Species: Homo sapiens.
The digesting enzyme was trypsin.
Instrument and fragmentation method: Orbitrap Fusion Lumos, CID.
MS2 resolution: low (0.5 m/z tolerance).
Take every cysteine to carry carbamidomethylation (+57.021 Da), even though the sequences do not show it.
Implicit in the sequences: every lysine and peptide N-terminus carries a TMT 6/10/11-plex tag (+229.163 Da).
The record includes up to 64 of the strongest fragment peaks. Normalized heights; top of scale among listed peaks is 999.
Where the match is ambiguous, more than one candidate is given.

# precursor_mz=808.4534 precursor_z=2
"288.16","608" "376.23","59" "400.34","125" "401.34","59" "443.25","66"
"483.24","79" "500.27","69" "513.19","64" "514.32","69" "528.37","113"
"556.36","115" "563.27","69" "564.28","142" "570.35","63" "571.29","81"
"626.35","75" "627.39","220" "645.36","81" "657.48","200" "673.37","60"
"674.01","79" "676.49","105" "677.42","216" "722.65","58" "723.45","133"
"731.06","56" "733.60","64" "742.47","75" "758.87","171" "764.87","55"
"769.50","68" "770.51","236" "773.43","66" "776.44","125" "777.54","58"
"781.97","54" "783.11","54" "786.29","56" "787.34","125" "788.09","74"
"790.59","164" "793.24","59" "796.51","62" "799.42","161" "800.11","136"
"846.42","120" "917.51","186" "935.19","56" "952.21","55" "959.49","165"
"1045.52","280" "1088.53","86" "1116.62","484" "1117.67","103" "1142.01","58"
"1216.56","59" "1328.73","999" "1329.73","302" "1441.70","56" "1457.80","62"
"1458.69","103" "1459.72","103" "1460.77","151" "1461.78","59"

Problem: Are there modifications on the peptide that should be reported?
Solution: No modifications to list.

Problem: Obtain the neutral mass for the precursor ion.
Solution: 1614.892 Da, obtained as 2 × (m/z − 1.00728).

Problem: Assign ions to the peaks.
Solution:
288.16: y2
571.29: y5
846.42: y7
959.49: y8
1088.53: y9
1216.56: y10
1329.73: y11
400.34: b2
528.37: b3
657.48: b4
770.51: b5
917.51: b6
1045.52: b7
1116.62: b8
1328.73: b10
1441.70: b11
483.24: y4-NH3
742.47: a5
799.42: prec-H2O²⁺
1117.67: b8 isotope

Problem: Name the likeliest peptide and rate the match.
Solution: GLQELFQAPDLR, 0.99

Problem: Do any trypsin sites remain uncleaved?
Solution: Zero missed sites.